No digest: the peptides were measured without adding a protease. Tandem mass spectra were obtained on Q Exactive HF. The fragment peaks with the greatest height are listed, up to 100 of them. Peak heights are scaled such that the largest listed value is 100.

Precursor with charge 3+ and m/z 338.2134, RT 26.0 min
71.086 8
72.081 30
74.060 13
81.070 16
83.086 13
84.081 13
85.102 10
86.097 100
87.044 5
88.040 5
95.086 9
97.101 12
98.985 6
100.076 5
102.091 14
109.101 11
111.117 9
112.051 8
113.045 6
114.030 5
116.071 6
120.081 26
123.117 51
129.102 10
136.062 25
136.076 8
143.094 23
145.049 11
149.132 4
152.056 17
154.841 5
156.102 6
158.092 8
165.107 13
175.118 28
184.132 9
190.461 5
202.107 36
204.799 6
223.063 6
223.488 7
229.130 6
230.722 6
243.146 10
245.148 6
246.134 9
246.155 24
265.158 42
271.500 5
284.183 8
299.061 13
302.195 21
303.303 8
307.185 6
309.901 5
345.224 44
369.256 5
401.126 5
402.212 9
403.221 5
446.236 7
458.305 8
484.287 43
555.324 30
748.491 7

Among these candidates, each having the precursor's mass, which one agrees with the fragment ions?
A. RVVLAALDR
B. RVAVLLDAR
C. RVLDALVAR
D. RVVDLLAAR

Answer C: RVLDALVAR. Matched b and y ions stand at 1 for A, 2 for B, 7 for C and 2 for D.

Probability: 99%
Identified fragments:
175.118,y1
246.155,y2
345.224,y3
458.305,y4
369.256,b3
484.287,b4
555.324,b5
158.092,y1-NH3
229.130,y2-NH3
120.081,b2-NH3++
72.081,imm(V)
86.097,imm(L/I)
88.040,imm(D)